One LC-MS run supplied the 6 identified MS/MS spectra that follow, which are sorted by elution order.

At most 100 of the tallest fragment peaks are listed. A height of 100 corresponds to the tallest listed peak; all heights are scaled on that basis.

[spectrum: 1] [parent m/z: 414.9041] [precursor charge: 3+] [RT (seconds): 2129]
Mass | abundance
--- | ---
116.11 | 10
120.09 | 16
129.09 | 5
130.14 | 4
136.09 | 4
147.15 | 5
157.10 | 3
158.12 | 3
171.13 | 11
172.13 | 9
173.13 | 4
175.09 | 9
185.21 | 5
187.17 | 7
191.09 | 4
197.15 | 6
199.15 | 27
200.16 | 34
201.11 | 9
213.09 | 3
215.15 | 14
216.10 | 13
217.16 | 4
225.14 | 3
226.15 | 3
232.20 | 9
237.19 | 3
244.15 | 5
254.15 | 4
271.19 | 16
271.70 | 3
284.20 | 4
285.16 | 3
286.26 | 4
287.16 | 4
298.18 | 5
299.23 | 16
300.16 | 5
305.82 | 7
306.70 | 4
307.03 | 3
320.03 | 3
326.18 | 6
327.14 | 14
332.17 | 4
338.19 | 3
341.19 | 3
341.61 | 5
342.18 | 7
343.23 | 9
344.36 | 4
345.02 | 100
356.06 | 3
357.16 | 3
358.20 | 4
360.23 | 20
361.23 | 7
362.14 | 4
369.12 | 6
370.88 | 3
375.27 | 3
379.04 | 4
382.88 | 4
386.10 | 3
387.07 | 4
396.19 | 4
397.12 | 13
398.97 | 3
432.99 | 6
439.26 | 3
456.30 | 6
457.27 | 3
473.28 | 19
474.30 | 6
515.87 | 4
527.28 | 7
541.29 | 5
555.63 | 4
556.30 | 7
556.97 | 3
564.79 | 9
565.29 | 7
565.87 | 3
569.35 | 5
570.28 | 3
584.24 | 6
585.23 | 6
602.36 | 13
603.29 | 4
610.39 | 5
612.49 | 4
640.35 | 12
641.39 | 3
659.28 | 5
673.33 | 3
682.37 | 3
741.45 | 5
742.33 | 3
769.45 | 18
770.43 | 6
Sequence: LGRELAELQGR picked at isotope +1
ID confidence: confident
Other possibilities: nothing close
Bonds covered: 9 of 10
Protein's organism: Homo sapiens
Neutral mass: 1241.690 Da (M+1 peak)
Order not fixed by the main ion series: E4-L5
Matched peaks:
360.23  y3
473.28  y4
769.45  b7
299.23  a3
215.15  y2-NH3
327.14  b3
602.36  y5
640.35  b6
171.13  b2
232.20  y2
564.79  y10 2+
343.23  y3-NH3
175.09  y1
361.23  y3 isotope
770.43  b7 isotope
474.30  y4 isotope
569.35  b5
603.29  y5 isotope
673.33  y6
641.39  b6 isotope

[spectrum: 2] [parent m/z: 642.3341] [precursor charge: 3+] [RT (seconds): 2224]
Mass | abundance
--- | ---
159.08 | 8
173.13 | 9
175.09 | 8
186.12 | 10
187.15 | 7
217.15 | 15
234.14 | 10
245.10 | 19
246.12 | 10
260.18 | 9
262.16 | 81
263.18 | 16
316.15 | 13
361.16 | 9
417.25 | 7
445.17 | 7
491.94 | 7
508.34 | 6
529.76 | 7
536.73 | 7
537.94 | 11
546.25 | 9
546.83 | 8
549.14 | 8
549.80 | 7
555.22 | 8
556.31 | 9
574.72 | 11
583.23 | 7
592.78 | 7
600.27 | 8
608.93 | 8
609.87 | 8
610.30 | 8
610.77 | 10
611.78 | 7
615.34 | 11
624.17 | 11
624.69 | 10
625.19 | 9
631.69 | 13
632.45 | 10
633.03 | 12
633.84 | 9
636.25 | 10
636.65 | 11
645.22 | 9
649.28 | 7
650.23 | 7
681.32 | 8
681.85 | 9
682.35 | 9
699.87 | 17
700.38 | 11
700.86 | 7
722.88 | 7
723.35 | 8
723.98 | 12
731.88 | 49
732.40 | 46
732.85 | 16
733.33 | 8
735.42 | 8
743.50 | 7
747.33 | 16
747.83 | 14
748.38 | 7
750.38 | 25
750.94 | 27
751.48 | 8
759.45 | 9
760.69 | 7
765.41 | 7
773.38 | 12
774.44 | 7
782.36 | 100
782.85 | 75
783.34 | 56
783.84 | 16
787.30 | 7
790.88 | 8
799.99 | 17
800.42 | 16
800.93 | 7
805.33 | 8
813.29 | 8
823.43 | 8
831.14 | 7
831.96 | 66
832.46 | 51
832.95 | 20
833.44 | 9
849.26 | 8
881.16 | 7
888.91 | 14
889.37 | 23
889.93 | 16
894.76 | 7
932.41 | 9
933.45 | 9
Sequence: FNVTTVDM(ox)TRKPEELK picked at isotope +1
ID confidence: confident
Other possibilities: nothing close
Bonds covered: 8 of 15
Protein's organism: Homo sapiens
Neutral mass: 1923.980 Da (M+1 peak)
Order not fixed by the main ion series: V6-R10, P12-E14, L15-K16
Matched peaks:
782.36  y13 2+
262.16  b2
831.96  y14 2+
731.88  y12 2+
245.10  b2-NH3
888.91  y15 2+
615.34  y5
234.14  a2
636.25  p-H2O 3+
361.16  b3
260.18  y2
759.45  b7-H2O or b13-H2O 2+
546.25  b5-NH3
681.32  y11 2+
743.50  y6
445.17  b4-NH3

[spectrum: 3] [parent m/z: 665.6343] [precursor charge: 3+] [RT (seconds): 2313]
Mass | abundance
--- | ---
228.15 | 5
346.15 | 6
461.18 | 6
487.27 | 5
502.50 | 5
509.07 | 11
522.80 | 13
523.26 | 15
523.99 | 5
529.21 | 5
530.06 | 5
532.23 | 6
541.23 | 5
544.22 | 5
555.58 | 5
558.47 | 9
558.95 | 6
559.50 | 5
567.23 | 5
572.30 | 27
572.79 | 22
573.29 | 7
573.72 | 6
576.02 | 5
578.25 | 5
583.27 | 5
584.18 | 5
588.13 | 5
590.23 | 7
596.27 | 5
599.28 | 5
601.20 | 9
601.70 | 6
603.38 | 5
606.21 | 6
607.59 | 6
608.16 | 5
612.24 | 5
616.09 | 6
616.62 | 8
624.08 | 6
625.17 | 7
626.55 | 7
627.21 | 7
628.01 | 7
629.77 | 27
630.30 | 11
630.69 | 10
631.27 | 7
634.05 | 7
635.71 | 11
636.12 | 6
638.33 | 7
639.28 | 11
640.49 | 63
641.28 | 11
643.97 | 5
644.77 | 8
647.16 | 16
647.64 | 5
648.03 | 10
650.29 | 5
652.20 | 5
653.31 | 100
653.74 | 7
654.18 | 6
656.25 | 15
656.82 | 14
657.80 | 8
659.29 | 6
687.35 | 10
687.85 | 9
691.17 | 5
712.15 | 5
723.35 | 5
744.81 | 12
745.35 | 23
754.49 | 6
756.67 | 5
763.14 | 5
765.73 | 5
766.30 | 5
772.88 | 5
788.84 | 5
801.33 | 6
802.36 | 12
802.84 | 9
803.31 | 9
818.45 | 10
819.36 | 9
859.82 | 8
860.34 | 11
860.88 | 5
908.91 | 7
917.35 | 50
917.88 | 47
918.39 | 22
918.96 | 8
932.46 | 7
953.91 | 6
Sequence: RRNQAIYAAVDDDDDDAA picked at isotope +1
ID confidence: confident
Other possibilities: nothing close
Bonds covered: 7 of 17
Protein's organism: Homo sapiens
Neutral mass: 1993.881 Da (M+1 peak)
Order not fixed by the main ion series: R1-A9
Matched peaks:
917.35  b16 2+
572.30  b10 2+
745.35  b13 2+
523.26  b9 2+
802.36  b14 2+
860.34  b15 2+
687.35  b12 2+

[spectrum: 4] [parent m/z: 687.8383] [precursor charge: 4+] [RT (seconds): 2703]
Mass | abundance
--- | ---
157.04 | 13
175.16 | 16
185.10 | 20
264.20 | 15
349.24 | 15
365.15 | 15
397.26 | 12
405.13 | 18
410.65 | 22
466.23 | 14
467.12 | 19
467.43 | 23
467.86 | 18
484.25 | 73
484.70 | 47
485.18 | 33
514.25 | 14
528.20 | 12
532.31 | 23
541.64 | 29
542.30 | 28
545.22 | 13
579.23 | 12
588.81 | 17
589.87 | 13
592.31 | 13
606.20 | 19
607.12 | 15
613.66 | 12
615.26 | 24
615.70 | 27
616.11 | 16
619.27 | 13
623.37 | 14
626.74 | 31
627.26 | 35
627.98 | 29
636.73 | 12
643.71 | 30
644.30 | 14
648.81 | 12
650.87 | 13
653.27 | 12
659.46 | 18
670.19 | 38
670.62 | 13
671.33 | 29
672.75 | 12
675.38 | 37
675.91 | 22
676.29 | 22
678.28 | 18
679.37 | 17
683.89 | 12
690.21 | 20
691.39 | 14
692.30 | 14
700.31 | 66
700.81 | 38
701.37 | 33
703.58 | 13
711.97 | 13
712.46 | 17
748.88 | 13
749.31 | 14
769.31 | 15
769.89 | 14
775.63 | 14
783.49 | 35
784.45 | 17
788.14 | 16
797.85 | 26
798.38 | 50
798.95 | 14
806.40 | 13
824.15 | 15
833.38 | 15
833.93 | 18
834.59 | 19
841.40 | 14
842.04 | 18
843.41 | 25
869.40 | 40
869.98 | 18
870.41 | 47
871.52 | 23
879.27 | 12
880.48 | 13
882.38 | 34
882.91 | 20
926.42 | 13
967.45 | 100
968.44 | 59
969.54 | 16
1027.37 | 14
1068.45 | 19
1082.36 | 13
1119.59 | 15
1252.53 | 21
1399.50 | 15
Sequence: IGPAESHPHTPQM(ox)PPSTPSSSFLTTK
ID confidence: probable
Other possibilities: IGPAESHPHTP(ox)QMPPSTPSSSFLTTK [unlikely]
The fragments leave the site open.
Bonds covered: 9 of 25
Protein's organism: Homo sapiens
Neutral mass: 2747.324 Da
Order not fixed by the main ion series: I1-H7, P8-H9, P11-M13, P14-S16, S20-L23, T24-K26
Matched peaks (best match):
967.45  y9
484.25  y9 2+
700.31  b13 2+
968.44  y9 isotope
870.41  y8
675.38  y13 2+
783.49  y7
882.38  b17-H2O 2+
626.74  b12 2+ or y12 2+
871.52  y8 isotope
1252.53  y12 or b12
1068.45  y10
784.45  y7 isotope
1399.50  b13
349.24  y3
692.30  b7
1027.37  b10
514.25  b10 2+
926.42  b9
592.31  y5-NH3
748.88  y14 2+ or b14 2+

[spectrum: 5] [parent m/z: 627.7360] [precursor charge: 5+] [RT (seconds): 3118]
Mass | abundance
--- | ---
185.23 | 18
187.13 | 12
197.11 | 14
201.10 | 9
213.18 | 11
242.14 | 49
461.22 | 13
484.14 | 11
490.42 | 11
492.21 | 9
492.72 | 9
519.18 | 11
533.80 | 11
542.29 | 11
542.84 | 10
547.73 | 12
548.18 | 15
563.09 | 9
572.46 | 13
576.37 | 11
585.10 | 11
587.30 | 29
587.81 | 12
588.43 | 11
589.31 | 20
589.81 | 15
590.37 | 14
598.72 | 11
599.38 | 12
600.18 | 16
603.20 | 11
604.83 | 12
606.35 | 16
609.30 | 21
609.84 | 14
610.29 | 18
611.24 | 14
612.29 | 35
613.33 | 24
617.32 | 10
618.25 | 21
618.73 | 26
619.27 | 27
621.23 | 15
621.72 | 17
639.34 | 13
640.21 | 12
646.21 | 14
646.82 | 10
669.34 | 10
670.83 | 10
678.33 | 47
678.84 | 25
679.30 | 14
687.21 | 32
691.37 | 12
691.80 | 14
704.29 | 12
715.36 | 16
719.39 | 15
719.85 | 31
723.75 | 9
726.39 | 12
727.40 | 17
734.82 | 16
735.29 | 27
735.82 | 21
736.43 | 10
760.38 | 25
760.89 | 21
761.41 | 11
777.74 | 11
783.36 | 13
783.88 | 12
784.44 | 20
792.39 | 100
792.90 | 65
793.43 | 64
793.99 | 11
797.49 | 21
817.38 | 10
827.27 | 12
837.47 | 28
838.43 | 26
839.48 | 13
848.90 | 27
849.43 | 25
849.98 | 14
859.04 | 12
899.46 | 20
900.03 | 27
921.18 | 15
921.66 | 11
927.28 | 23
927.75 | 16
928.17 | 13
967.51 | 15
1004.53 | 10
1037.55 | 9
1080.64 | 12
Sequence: AAVLGENGRVLAGQTLDINM(ox)AGEPKPDRPK picked at isotope +1
ID confidence: confident
Other possibilities: nothing close
Bonds covered: 9 of 29
Protein's organism: Homo sapiens
Neutral mass: 3133.644 Da (M+1 peak)
Order not fixed by the main ion series: A1-V3, L4-V10, A12-Q14, D17-I18, N19-E23, P24-K25, P26-K30
Matched peaks:
792.39  y14 2+
242.14  b3
678.33  y12 2+
612.29  y5
719.85  b15 2+
837.47  y7
848.90  y15 2+
899.46  y16 2+
967.51  b10
1080.64  b11

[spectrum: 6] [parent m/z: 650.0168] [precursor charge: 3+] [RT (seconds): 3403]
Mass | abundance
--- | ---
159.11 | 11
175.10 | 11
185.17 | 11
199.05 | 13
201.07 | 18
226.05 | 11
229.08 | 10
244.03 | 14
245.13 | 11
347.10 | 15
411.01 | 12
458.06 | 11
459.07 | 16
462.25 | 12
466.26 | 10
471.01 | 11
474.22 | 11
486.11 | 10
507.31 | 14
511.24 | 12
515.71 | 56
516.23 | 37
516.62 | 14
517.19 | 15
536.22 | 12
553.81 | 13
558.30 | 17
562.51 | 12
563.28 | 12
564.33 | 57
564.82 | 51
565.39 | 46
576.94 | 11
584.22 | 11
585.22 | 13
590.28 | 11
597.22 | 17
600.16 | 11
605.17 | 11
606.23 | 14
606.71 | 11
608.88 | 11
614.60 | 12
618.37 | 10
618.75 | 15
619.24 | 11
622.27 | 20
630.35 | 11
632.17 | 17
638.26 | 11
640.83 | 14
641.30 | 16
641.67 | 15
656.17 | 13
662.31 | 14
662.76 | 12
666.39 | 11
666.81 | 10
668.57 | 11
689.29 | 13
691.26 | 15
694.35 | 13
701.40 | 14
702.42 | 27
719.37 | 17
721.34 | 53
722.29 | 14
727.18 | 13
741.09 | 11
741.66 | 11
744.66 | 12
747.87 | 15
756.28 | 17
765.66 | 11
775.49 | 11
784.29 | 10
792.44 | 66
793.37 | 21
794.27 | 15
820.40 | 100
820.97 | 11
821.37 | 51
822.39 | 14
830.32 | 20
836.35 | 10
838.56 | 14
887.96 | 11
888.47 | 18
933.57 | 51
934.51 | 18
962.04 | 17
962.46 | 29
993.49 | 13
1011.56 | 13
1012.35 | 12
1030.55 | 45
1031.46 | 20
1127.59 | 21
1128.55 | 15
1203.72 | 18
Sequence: ARVSSGYVPPPVATPFSSK picked at isotope +1
ID confidence: confident
Other possibilities: nothing close
Bonds covered: 7 of 18
Protein's organism: Homo sapiens
Neutral mass: 1947.029 Da (M+1 peak)
Order not fixed by the main ion series: A1-G6, V12-A13, T14-K19
Matched peaks:
820.40  b8
792.44  a8
564.33  y11 2+
515.71  y10 2+
721.34  b7
933.57  y9
1030.55  y10
1127.59  y11
1031.46  y10 isotope
934.51  y9 isotope
719.37  y7-H2O
558.30  b6
641.30  b13 2+
1128.55  y11 isotope
722.29  b7 isotope
666.39  y6
836.35  y8

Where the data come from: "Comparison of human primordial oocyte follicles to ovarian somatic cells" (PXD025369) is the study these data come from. The sample is from Homo sapiens. Recorded for this sample: clinical group: ovarian surgery patients. The protease used was trypsin. Instrument: Orbitrap Eclipse; fragmentation: HCD. Expect fragment mass errors of up to 0.5 m/z.